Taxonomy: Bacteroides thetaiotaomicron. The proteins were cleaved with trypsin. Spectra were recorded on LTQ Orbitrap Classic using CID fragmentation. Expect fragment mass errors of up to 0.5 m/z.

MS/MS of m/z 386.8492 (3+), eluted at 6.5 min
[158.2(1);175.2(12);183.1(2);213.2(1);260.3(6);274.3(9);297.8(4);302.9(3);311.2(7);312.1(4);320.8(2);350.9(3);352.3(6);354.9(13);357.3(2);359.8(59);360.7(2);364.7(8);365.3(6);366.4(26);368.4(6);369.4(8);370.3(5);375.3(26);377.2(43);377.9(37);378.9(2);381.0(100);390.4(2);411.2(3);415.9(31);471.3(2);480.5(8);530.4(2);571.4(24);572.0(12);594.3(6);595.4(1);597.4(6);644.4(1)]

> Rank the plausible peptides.
QAEVHGM(+15.99)SQR (confidence 0.99)

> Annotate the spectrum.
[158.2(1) [none];175.2(12) [y1];183.1(2) [none];213.2(1) [none];260.3(6) [none];274.3(9) [b5-H2O 2+];297.8(4) [y5 2+];302.9(3) [none];311.2(7) [b3-H2O];312.1(4) [none];320.8(2) [none];350.9(3) [none];352.3(6) [none];354.9(13) [none];357.3(2) [none];359.8(59) [none];360.7(2) [none];364.7(8) [none];365.3(6) [none];366.4(26) [y6 2+];368.4(6) [none];369.4(8) [none];370.3(5) [none];375.3(26) [none];377.2(43) [none];377.9(37) [none];378.9(2) [none];381.0(100) [prec-H2O 3+];390.4(2) [none];411.2(3) [b4-NH3];415.9(31) [y7 2+];471.3(2) [none];480.5(8) [y8 2+];530.4(2) [none];571.4(24) [none];572.0(12) [none];594.3(6) [y5];595.4(1) [y5 13C];597.4(6) [none];644.4(1) [none]]